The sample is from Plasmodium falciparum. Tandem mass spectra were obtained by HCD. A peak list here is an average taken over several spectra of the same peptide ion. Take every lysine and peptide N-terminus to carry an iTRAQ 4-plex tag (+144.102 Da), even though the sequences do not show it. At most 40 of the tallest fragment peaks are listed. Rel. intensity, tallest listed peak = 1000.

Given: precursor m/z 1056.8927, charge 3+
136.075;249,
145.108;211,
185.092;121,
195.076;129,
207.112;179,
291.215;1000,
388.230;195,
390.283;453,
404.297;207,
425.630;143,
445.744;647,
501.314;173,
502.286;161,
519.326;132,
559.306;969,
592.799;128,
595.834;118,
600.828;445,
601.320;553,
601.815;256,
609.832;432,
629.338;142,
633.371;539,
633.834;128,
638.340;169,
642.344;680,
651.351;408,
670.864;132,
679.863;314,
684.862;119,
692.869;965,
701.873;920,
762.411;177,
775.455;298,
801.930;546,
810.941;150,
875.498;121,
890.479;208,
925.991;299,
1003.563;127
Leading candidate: KVGSDDLNTTTISFTVPDNLENEVK
Estimated confidence: secure
Chemical formula: C129[13C]9H226N33[15N]3O48; Theoretical neutral mass: 3167.6563 Da; Matched intensity: 72%; Backbone bonds with an ion: 12 of 24; Source protein: Serine-repeat antigen protein 6 (SERA6, Q9TY96); Protein positions: 67-91; Organism: Plasmodium falciparum; Residues whose order the peaks leave open: K1-D5, T10-S13, F14-N19
Peak annotations: y1 291.215, y2 390.283, y3 519.326, y4 633.371, y5 762.411, y6 875.498, b5 775.455, b5++ 388.230, b6 890.479, b6++ 445.744, b7 1003.563, b7++ 502.286, b8++ 559.306, b9++ 609.832, b13++ 810.941, y3-H2O 501.314, y9-NH3++ 592.799, b9-H2O++ 600.828, b10-H2O++ 651.351, b11-H2O++ 701.873, b13-H2O++ 801.930, b15-H2O++ 925.991, whole tag 145.108, b9-H2O++ isotope 601.320, b9-H2O++ 2nd isotope 601.815